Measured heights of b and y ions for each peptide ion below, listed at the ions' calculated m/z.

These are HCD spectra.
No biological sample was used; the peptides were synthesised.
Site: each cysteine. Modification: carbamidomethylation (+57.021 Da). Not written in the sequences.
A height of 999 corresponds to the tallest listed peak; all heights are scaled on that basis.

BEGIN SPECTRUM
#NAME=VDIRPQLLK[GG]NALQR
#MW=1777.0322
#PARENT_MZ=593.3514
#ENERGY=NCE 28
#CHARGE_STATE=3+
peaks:
175.119[340] (y1)
215.103[150] (b2)
303.178[120] (y2)
355.203[140] (b6^2)
411.745[210] (b7^2)
416.262[320] (y3)
422.243[290] (y6^2)
468.287[70] (b8^2)
478.785[170] (y7^2)
484.288[220] (b4)
487.299[350] (y4)
535.327[30] (y8^2)
589.356[170] (b9^2)
601.342[999] (y5)
647.883[130] (y10^2)
681.896[70] (b11^2)
709.399[270] (b6)
725.934[200] (y11^2)
782.476[579] (y12^2)
802.468[40] (b13^2)
822.483[490] (b7)
839.989[799] (y13^2)
843.480[539] (y6)
935.567[410] (b8)
956.564[130] (y7)
END SPECTRUM

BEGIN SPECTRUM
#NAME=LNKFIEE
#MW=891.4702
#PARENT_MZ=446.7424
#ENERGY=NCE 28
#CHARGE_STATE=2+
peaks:
148.060[969] (y1)
228.134[210] (b2)
277.103[160] (y2)
356.229[270] (b3)
390.200[390] (y6^2)
503.298[659] (b4)
616.382[360] (b5)
665.350[689] (y5)
745.424[350] (b6)
779.393[999] (y6)
END SPECTRUM

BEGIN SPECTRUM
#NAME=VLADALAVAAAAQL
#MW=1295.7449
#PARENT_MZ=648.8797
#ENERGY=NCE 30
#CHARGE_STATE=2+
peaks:
132.102[400] (y1)
213.160[999] (b2)
260.160[882] (y2)
284.197[259] (b3)
331.198[306] (y3)
399.224[259] (b4)
402.235[141] (y4)
470.261[517] (b5)
473.272[106] (y5)
544.309[270] (y6)
583.345[411] (b6)
643.377[106] (y7)
654.382[694] (b7)
714.414[59] (y8)
753.451[505] (b8)
824.488[553] (b9)
895.525[517] (b10)
966.562[176] (b11)
END SPECTRUM

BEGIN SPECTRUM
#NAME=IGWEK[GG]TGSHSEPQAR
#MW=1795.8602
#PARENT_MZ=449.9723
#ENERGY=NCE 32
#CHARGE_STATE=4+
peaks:
171.113[190] (b2)
175.119[350] (y1)
236.137[150] (y4^2)
246.156[210] (y2)
357.192[180] (b3)
374.215[90] (y3)
412.704[280] (y7^2)
456.220[100] (y8^2)
471.267[999] (y4)
484.731[210] (y9^2)
517.911[90] (b13^3)
535.255[599] (y10^2)
542.925[150] (y13^3)
600.310[320] (y5)
656.324[220] (y11^2)
663.807[120] (b11^2)
687.342[809] (y6)
712.334[240] (b12^2)
720.845[350] (y12^2)
824.401[130] (y7)
968.454[160] (y9)
1069.502[140] (y10)
END SPECTRUM